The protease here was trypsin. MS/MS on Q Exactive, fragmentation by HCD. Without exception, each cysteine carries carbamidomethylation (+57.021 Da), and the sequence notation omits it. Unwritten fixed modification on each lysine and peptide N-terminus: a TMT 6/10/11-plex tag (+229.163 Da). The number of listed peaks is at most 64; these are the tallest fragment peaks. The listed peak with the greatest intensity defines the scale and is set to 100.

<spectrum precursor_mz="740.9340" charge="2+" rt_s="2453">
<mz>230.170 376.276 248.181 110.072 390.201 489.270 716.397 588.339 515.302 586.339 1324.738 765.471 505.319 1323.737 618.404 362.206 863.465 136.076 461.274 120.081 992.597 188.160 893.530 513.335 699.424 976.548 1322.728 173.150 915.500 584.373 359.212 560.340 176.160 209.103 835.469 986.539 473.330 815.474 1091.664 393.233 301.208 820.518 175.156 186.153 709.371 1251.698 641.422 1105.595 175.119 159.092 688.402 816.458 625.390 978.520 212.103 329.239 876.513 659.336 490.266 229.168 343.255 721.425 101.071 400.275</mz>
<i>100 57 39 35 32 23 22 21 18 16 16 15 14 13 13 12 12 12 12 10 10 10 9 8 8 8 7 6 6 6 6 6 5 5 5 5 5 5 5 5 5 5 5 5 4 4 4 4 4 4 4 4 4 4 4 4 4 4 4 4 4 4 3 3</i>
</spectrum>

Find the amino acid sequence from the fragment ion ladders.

Taking the precursor at m/z 740.9340 with its charge of 2+, we get a neutral mass of 1479.853 Da.

Stepping through the y ions from the C-terminus, beginning from water plus a proton (19.018):
y1 376.276: +357.258 = K(+229.16)
y2 505.319: +129.043 = E
y3 618.404: +113.085 = L/I
y4 765.471: +147.067 = F
y5 893.530: +128.059 = Q
y6 992.597: +99.067 = V
y7 1091.664: +99.067 = V
Beyond the last y ion, up to the whole peptide (MH+): 389.20 = C(+57.02) with the terminal +229.16

b series from the N-terminal end, starting value H+ (1.007):
b1 390.201: +389.194 = C(+57.02) with the terminal +229.16
b2 489.270: +99.069 = V
b3 588.339: +99.069 = V
b4 716.397: +128.058 = Q
b5 863.465: +147.068 = F
b6 976.548: +113.083 = L/I
b7 1105.595: +129.047 = E
Final b -> MH+ less water: 357.26 = K(+229.16)

So the match is CVVQFLEK, and its mass works out to 1479.853 Da. Note that the steps do not separate L from I.

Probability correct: 99%
Peak assignments:
m/z 101.07: immonium Q
m/z 120.08: immonium F
m/z 230.17: tag ion
m/z 362.21: a1
m/z 376.28: y1
m/z 390.20: b1
m/z 461.27: a2
m/z 489.27: b2
m/z 505.32: y2
m/z 560.34: a3
m/z 588.34: b3
m/z 618.40: y3
m/z 688.40: a4
m/z 716.40: b4
m/z 765.47: y4
m/z 835.47: a5
m/z 863.47: b5
m/z 893.53: y5
m/z 976.55: b6
m/z 992.60: y6
m/z 1091.66: y7
m/z 1105.60: b7